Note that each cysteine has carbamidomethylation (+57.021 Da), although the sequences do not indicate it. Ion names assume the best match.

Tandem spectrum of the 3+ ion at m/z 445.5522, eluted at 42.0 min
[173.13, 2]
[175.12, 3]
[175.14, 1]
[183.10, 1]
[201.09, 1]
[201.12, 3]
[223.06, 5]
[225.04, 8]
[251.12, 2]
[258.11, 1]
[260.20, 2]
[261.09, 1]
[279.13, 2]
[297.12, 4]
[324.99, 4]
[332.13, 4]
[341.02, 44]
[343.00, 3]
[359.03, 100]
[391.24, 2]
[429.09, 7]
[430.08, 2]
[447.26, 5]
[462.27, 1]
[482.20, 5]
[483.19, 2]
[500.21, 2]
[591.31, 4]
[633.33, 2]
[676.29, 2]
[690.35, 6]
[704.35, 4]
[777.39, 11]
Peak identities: {"y2": 260.20, "y3": 391.24, "y4": 462.27, "y5": 591.31, "b5": 500.21, "y6-H2O": 704.35, "b3-NH3": 297.12, "b5-H2O": 482.20, "b5-NH3": 483.19}
Interpretation: QNAADIMEAMLK
Conf.: fairly confident, 90%
Other candidates: none found
Elemental formula: C55H95N15O19S2; Explained intensity: 11%; Backbone bonds with an ion: 5 of 11; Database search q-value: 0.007; Order not shown by the fragments: Q1-D5, I6-M7, L11-K12

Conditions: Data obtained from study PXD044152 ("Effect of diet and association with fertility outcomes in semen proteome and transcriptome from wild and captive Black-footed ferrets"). Sample: Mustela nigripes. Semen pellets lysed in RIPA buffer with protease/phosphatase inhibitors; S-Trap tryptic digestion; C18 nanoLC (60 min) on Orbitrap Exploris 480, data-dependent top-30 HCD acquisition; label-free quantification with MSFragger/IonQuant. Experimental condition: material: semen (pooled by diet group); method: C18 nanoLC 60 min, Orbitrap Exploris 480, data-dependent acquisition. Digestion of the proteins employed trypsin.